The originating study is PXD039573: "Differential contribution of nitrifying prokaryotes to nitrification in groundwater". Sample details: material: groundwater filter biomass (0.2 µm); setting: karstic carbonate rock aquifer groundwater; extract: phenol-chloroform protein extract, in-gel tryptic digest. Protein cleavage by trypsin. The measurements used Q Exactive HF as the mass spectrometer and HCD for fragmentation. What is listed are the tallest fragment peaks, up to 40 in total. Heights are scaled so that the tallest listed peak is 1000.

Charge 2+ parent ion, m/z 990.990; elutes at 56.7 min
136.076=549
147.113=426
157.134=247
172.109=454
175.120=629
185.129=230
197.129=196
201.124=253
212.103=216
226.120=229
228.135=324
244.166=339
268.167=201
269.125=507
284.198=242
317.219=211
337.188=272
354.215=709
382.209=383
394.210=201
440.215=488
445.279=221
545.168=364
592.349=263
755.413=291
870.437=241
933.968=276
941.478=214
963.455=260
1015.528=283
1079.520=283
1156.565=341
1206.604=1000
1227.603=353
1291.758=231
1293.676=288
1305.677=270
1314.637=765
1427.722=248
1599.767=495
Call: GGPGLGDISASQADYFQAVK, near certain
Modified residues: none | Elemental formula: C87H133N23O30 | Cleavages seen: 15 of 19 | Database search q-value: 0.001 | Observed mass: 1979.965 Da
Fragment assignments:
mz,ion
136.08,imm Y
147.11,y1
201.12,internal IS
212.10,b3
228.14,internal GLG
268.17,internal PGL
269.13,b4
317.22,y3
354.22,a5
382.21,b5
440.22,internal PGLGD
445.28,y4
592.35,y5
755.41,y6
870.44,y7
933.97,y18++
941.48,y8
1156.57,y10
1227.60,y11
1314.64,y12
1427.72,y13
1599.77,y15